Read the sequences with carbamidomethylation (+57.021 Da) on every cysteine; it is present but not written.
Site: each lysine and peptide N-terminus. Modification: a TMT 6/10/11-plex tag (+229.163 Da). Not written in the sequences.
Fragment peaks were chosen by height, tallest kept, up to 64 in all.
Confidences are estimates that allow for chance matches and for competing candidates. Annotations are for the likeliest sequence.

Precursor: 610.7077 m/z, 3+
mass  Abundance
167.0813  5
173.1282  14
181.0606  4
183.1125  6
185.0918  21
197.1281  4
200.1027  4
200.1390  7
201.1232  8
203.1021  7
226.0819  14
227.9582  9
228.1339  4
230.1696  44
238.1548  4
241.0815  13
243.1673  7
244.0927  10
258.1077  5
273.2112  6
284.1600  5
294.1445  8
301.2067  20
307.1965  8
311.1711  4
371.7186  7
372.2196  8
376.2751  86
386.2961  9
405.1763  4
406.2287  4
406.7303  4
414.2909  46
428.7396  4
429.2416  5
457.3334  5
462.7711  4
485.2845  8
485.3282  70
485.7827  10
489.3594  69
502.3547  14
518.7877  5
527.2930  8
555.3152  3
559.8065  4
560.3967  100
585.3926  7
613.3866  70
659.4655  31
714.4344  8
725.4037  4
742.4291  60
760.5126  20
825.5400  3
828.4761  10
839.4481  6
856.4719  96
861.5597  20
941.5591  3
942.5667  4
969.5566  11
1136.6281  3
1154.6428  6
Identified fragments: 560.40 [y_3], 856.47 [b_6], 376.28 [y_1], 485.33 [b_3], 613.39 [b_4], 489.36 [y_2], 742.43 [b_5], 414.29 [b_2], 230.17 [intact tag], 659.47 [y_4], 185.09 [int(TT-H2O)], 301.21 [b_1], 760.51 [y_5], 861.56 [y_6], 226.08 [int(EN-H2O)], 173.13 [int(TV-CO)], 969.56 [b_7], 828.48 [a_6], 244.09 [int(EN)], 386.30 [a_2], 714.43 [a_5], 201.12 [int(TV)], 585.39 [a_4], 200.14 [int(NI-CO)], 203.10 [int(TT)], 183.11 [int(TV-H2O)], 839.45 [b_6-NH3], 273.21 [a_1], 457.33 [a_3], 258.11 [int(QE)], 228.13 [int(NI)], 725.40 [b_5-NH3], 200.10 [int(AQ)], 942.57 [a_7+i], 941.56 [a_7]
Interpretation: AIAQENITTVALK (secure)
Molecular formula: C76[13C]8H146N18[15N]2O24
Share of listed intensity explained: 84%
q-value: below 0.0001
Protein: Proteasome subunit alpha type-6 (Prosalpha1, Q9XZJ4)
Protein positions: 31-43
Organism: Drosophila melanogaster

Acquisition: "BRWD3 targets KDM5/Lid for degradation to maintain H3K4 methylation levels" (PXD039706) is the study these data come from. Taxonomy: Drosophila melanogaster. Conditions of this sample: material: embryos; time: 18-24 h after egg laying; extract: anti-HA immunoprecipitation; mixed conditions: BRWD3-HA IP and Oregon-R control IP, 3 replicates each. Proteins were cut into peptides with trypsin. Mass spectrometer Orbitrap Fusion, fragmentation HCD.